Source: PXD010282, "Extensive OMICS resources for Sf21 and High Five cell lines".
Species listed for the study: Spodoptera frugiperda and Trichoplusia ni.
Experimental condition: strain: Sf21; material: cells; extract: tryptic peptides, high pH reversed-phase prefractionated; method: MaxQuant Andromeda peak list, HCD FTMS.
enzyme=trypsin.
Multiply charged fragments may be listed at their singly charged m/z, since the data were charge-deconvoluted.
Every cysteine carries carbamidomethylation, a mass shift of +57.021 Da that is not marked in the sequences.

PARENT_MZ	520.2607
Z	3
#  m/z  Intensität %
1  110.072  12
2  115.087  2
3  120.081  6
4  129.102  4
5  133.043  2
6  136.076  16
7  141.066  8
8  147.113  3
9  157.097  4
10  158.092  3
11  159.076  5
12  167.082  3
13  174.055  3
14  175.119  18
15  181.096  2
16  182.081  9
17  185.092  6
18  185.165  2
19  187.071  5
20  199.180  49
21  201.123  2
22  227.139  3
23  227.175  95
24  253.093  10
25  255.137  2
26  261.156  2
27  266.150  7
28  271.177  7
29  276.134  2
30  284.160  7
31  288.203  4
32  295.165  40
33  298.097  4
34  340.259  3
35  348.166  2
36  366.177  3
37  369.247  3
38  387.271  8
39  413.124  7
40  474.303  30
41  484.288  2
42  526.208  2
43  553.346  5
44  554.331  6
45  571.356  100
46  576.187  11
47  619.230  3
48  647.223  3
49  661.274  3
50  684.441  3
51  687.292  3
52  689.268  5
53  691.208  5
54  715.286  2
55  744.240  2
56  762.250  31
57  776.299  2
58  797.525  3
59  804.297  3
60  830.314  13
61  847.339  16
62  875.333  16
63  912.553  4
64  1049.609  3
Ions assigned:
175.119  y1
288.203  y2
387.271  y3
474.303  y4
571.356  y5
684.441  y6
797.525  y7
912.553  y8
1049.609  y9
187.071  b2
647.223  b5
762.250  b6
875.333  b7
158.092  y1-17
271.177  y2-17
553.346  y5-18
554.331  y5-17
744.240  b6-18
159.076  a2
619.230  a5
847.339  a7
157.097  internal PS-28
167.082  internal PS-18
185.092  internal PS
199.180  internal LL-28
227.175  internal LL
253.093  internal HD
266.150  internal PSV-18
284.160  internal PSV
298.097  internal CH
366.177  internal HDL
413.124  internal CHD
526.208  internal CHDL
576.187  internal DYCH
110.072  Imm-H
133.043  Imm-C(cam)
136.076  Imm-Y
Leading candidate: ADYCHDLLPSVIR
Confidence in the match: almost certain, 99%
Alternative assignments: nothing close
PTMs: only the fixed ones; Elemental formula: C68H107N19O21S; Calculated mass: 1557.7610 Da; Precursor mass error: -0.4 ppm; Share of listed intensity explained: 79%; Backbone bonds with an ion: 10 of 12; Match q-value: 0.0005; Cleavage: one end was not made by the enzyme